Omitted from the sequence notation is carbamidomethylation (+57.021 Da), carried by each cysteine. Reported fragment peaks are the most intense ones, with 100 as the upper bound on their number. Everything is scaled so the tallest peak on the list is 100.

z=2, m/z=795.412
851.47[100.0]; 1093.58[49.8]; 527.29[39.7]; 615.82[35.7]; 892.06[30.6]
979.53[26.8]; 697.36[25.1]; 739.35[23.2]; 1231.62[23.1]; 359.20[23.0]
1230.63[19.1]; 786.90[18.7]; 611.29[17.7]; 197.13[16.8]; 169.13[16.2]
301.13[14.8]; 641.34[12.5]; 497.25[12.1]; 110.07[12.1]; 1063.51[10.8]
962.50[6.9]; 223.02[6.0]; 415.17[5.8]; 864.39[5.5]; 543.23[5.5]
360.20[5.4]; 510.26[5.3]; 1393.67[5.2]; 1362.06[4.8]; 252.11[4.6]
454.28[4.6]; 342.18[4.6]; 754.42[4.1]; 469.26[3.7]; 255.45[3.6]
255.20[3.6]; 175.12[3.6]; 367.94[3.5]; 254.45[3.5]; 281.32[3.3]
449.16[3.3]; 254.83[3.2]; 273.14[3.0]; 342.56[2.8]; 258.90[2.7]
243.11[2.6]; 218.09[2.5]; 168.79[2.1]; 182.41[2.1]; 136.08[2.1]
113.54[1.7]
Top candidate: PVYHNQPLNPAPSR (confidence 0.99)
Formula: C71H108N22O20
Explained intensity: 85%
Measured neutral mass: 1588.809 Da
Stretches of unproven order: P1-V2, P10-A11, P12-S13
Fragment ions: y8+ (851.47); y10+ (1093.58); y5+ (527.29); y11++ (615.82); y9+ (979.53); y12++ (697.36); b6+ (739.35); b11+ (1231.62); y3+ (359.20); y11+ (1230.63); precursor-NH3++ (786.90); b5+ (611.29); b2+ (197.13); a2+ (169.13); int(YH) (301.13); y6+ (641.34); b4+ (497.25); imm. H (110.07); y9-NH3+ (962.50); int(YHN) (415.17); int(YHNQ) (543.23); b3+ (360.20); y5-NH3+ (510.26); y12+ (1393.67); int(HN) (252.11); b3-H2O+ (342.18); y7+ (754.42); a4+ (469.26); y1+ (175.12); int(YH-CO) (273.14); int(NQ) (243.11); imm. Y (136.08)

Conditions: Biological source: Homo sapiens. Experimental condition: material: cells; genotype: wild type EGFR; treatment: EGF; extract: EGFR immunoprecipitate; method: AP-MS, Q Exactive. The fragments were produced by HCD.